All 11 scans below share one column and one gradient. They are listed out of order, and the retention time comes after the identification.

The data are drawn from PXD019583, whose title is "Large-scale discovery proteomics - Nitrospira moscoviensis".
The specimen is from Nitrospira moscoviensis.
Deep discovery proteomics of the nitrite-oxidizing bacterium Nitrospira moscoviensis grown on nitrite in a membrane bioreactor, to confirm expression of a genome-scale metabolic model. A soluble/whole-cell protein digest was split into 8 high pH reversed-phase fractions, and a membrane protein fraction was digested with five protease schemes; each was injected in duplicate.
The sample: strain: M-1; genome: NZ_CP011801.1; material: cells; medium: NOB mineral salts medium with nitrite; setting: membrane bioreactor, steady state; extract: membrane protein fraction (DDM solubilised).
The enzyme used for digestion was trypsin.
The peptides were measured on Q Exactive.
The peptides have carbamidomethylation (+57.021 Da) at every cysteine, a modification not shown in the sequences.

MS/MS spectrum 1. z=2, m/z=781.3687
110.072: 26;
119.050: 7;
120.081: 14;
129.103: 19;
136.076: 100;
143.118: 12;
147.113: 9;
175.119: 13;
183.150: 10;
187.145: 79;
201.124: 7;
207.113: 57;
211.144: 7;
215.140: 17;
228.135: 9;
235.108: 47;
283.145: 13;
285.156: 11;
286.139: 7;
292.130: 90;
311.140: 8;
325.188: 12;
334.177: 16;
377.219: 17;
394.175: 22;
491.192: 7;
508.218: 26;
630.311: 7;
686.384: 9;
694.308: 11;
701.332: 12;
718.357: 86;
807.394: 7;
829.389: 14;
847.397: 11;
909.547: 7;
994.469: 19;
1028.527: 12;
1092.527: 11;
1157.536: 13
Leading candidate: AYGLYFEPLNCSK
Confidence in the match: high
Next best: none in contention
Fragment annotation: y1 at 147.113, y3 at 394.175, y4 at 508.218, y6 at 718.357, y7 at 847.397, y8 at 994.469, y9 at 1157.536, b2 at 235.108, b3 at 292.130, y1-H2O at 129.103, y4-NH3 at 491.192, y6-NH3 at 701.332, y7-H2O at 829.389, a2 at 207.113, int. PL-CO at 183.150, int. PL at 211.144, int. LN at 228.135, int. YF-CO at 283.145, int. YF at 311.140, int. PLN at 325.188, int. YGL at 334.177, imm(F) at 120.081, imm(Y) at 136.076
tR = 30.0 min

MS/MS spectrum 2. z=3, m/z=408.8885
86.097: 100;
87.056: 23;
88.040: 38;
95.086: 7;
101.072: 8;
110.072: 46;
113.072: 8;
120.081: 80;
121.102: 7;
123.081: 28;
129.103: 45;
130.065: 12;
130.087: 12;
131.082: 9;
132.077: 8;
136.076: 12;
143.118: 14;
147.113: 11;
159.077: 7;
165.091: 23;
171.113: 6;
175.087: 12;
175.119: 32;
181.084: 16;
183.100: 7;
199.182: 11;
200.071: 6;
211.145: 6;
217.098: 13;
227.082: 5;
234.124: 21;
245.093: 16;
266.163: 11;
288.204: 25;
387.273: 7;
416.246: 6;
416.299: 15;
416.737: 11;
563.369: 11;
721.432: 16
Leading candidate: NFNQGTFKIR
Confidence in the match: very high
Next best: none in contention
Fragment annotation: y1 at 175.119, y2 at 288.204, y3 at 416.299, y4 at 563.369, y6 at 721.432, y7-H2O 2+ at 416.246, y7-NH3 2+ at 416.737, b2-NH3 at 245.093, a1 at 87.056, a2 at 234.124, int. GT-CO at 131.082, int. GT at 159.077, imm(L/I) at 86.097, imm(Q) at 101.072, imm(F) at 120.081
tR = 16.9 min

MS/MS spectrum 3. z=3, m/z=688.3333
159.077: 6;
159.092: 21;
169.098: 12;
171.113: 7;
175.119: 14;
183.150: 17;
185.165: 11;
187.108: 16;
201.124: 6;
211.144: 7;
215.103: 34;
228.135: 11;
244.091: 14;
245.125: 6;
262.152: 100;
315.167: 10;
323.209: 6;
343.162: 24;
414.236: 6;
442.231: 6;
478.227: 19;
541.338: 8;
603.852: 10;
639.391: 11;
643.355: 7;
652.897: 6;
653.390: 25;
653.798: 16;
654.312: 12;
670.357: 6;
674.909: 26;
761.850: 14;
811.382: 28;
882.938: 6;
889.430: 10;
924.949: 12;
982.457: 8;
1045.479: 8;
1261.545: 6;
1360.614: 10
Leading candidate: VDAGVVTDLSGRWNDTDSR
Confidence in the match: very high
Next best: none in contention
Fragment annotation: y1 at 175.119, y2 at 262.152, y4 at 478.227, y13 2+ at 761.850, y14 2+ at 811.382, y16 2+ at 889.430, y17 2+ at 924.949, y18 2+ at 982.457, b2 at 215.103, b4 at 343.162, b5 at 442.231, y2-NH3 at 245.125, a2 at 187.108, a4 at 315.167, a5 at 414.236, int. VT at 201.124, int. AGV at 228.135, int. DAG at 244.091, imm(W) at 159.092
tR = 26.3 min

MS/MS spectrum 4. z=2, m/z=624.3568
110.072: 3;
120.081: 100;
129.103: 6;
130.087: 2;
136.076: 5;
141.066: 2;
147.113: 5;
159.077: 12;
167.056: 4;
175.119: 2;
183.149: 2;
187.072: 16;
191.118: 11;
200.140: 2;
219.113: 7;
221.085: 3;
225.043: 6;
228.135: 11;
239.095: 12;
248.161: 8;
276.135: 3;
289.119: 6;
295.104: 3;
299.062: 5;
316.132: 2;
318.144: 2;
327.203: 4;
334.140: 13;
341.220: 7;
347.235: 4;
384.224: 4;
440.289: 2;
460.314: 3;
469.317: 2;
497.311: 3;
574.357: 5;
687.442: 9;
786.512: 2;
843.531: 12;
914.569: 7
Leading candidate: DAFAGVINLVTK
Confidence in the match: very high
Next best: none in contention
Fragment annotation: y1 at 147.113, y2 at 248.161, y4 at 460.314, y5 at 574.357, y6 at 687.442, y7 at 786.512, y8 at 843.531, y9 at 914.569, b2 at 187.072, b3 at 334.140, y1-H2O at 129.103, y1-NH3 at 130.087, b3-H2O at 316.132, a2 at 159.077, int. AF-CO at 191.118, int. IN-CO at 200.140, int. AF at 219.113, int. IN at 228.135, int. FAG at 276.135, int. VIN at 327.203, int. INL at 341.220, int. GVIN at 384.224, int. VINL at 440.289, imm(F) at 120.081
tR = 35.4 min

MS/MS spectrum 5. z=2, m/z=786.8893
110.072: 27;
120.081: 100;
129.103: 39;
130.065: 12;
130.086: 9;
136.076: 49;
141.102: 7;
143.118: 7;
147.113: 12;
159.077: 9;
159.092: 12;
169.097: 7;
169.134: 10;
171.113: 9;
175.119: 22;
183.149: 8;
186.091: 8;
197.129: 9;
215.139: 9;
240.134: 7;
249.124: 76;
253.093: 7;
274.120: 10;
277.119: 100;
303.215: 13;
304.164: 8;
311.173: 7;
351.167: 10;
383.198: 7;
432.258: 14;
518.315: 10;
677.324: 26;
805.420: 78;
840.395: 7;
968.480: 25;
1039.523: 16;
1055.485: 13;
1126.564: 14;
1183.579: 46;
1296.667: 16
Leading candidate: FEIGSAYPFEERK
Confidence in the match: very high
Next best: none in contention
Fragment annotation: y1 at 147.113, y2 at 303.215, y3 at 432.258, y6 at 805.420, y7 at 968.480, y8 at 1039.523, y9 at 1126.564, y10 at 1183.579, y11 at 1296.667, b2 at 277.119, y1-H2O at 129.103, y1-NH3 at 130.086, a2 at 249.124, int. IG-CO at 143.118, int. SA at 159.077, int. IG at 171.113, imm(F) at 120.081, imm(Y) at 136.076
tR = 24.9 min

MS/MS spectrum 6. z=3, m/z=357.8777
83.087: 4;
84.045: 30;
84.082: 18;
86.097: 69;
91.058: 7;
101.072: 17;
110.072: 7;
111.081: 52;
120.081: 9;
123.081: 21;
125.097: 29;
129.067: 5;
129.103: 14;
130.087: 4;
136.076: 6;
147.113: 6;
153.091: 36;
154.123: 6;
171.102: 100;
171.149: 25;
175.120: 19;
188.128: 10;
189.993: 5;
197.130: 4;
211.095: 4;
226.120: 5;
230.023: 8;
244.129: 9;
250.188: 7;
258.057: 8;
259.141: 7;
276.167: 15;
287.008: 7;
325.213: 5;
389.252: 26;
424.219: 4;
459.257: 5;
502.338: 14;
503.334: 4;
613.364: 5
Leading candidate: KDPTQLLTR
Confidence in the match: very high
Next best: none in contention
Fragment annotation: y1 at 175.120, y2 at 276.167, y3 at 389.252, y4 at 502.338, b2 at 244.129, y2-NH3 at 259.141, y5-NH3 at 613.364, b2-H2O at 226.120, b4-H2O at 424.219, imm(Q-NH3) at 84.045, imm(K-NH3) at 84.082, imm(L/I) at 86.097, imm(Q) at 101.072
tR = 13.8 min

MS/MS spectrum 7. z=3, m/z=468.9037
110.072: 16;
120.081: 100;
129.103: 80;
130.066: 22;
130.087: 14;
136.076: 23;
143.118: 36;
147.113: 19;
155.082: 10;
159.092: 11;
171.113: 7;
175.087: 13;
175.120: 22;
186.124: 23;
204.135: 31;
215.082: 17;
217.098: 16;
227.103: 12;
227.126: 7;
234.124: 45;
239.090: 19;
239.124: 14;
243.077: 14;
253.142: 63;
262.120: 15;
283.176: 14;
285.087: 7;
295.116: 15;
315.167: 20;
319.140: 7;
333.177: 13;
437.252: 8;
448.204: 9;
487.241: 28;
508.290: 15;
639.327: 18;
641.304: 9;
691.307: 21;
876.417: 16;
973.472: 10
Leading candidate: NFGLPGKGWDEGK
Confidence in the match: very high
Next best: none in contention
Fragment annotation: y1 at 147.113, y2 at 204.135, y3 at 333.177, y4 at 448.204, y6 at 691.307, y8 at 876.417, y9 at 973.472, y9 2+ at 487.241, b2 at 262.120, b3 at 319.140, y1-H2O at 129.103, y1-NH3 at 130.087, y2-H2O at 186.124, y3-H2O at 315.167, a2 at 234.124, int. GL-CO at 143.118, int. PG at 155.082, int. GL at 171.113, int. PGK at 283.176, int. PGKGWD at 641.304, imm(F) at 120.081, imm(W) at 159.092
tR = 21.9 min

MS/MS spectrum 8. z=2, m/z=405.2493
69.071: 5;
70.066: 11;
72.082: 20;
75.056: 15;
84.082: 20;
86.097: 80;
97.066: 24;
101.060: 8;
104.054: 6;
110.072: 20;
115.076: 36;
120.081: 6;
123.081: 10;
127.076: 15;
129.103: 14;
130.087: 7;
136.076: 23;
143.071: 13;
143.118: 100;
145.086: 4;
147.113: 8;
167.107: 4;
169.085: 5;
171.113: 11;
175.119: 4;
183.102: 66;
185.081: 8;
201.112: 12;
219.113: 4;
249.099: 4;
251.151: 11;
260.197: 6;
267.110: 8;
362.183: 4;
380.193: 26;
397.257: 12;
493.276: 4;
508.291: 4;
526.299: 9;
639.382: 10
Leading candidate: GIIEHLK
Confidence in the match: very high
Next best: none in contention
Fragment annotation: y1 at 147.113, y2 at 260.197, y3 at 397.257, y4 at 526.299, y5 at 639.382, b2 at 171.113, y1-H2O at 129.103, y1-NH3 at 130.087, y4-H2O at 508.291, a2 at 143.118, int. EH-H2O at 249.099, int. HL at 251.151, int. EH at 267.110, int. IEH-H2O at 362.183, int. IEH at 380.193, int. IIEH at 493.276, imm(K-NH3) at 84.082, imm(L/I) at 86.097, imm(H) at 110.072
tR = 11.5 min

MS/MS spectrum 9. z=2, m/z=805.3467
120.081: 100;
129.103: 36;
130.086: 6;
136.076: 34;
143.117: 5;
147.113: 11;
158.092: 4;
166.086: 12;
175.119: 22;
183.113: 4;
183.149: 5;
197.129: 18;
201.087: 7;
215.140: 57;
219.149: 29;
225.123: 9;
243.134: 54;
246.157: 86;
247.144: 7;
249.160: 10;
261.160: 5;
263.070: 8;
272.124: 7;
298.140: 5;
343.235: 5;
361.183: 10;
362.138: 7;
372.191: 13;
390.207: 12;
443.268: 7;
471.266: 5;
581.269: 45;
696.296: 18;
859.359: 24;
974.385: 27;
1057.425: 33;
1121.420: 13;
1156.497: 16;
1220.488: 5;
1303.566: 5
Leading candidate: ELFVM(ox)DYDGYDAR
Confidence in the match: very high
Next best: none in contention
Fragment annotation: y1 at 175.119, y2 at 246.157, y3 at 361.183, y5 at 581.269, y6 at 696.296, y7 at 859.359, y8 at 974.385, y9 at 1121.420, y10 at 1220.488, b2 at 243.134, b3 at 390.207, y1-NH3 at 158.092, y9-CH4SO at 1057.425, y10-CH4SO at 1156.497, y11-CH4SO at 1303.566, b2-H2O at 225.123, b3-H2O at 372.191, b4-H2O at 471.266, a2 at 215.140, int. FV-CO at 219.149, int. FV at 247.144, int. LF at 261.160, int. M(ox)D at 263.070, int. VM(ox)D at 362.138, imm(F) at 120.081, imm(Y) at 136.076
tR = 27.8 min

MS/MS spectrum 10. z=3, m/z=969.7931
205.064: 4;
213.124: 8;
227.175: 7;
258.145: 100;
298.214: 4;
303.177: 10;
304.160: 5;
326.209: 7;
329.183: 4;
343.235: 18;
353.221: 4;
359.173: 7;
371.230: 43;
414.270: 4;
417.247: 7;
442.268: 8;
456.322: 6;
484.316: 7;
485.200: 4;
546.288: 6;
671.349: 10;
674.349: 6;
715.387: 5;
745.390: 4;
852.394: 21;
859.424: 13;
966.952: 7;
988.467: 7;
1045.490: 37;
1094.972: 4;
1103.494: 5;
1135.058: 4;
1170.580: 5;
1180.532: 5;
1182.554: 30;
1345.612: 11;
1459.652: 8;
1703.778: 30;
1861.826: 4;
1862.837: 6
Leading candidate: SGLLIAM(ox)GTDAGTPFNYHGENAQELER
Confidence in the match: very high
Next best: none in contention
Fragment annotation: y2 at 304.160, y3 at 417.247, y4 at 546.288, y5 at 674.349, y6 at 745.390, y7 at 859.424, y8 at 988.467, y9 at 1045.490, y10 at 1182.554, y11 at 1345.612, y12 at 1459.652, y14 at 1703.778, y14 2+ at 852.394, y16 at 1861.826, y17 2+ at 966.952, y20 2+ at 1103.494, b3 at 258.145, b4 at 371.230, b5 at 484.316, y20-NH3 2+ at 1094.972, b4-H2O at 353.221, a4 at 343.235, a5 at 456.322, int. M(ox)G at 205.064, int. LL at 227.175, int. LIA at 298.214, int. PFN at 359.173, y16 isotope at 1862.837
tR = 29.0 min

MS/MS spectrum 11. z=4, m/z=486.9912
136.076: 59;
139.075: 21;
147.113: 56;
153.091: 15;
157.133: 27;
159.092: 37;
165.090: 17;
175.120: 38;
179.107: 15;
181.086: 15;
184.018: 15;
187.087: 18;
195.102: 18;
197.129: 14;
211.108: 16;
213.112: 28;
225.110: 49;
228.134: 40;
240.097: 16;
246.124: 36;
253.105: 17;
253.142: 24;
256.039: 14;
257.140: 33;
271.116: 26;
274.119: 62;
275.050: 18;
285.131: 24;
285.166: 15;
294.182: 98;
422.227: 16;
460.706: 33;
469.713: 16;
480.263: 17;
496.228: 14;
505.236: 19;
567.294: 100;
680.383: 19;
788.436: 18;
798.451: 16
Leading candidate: VQTHHSM(ox)TAQQISWFK
Confidence in the match: very high
Next best: none in contention
Fragment annotation: y1 at 147.113, y2 at 294.182, y3 at 480.263, y4 at 567.294, y5 at 680.383, b2 at 228.134, b8 2+ at 469.713, b9 2+ at 505.236, b2-NH3 at 211.108, b4-NH3 2+ at 225.110, b8-H2O 2+ at 460.706, b9-H2O 2+ at 496.228, int. SW-CO at 246.124, int. SW at 274.119, imm(W) at 159.092
tR = 16.4 min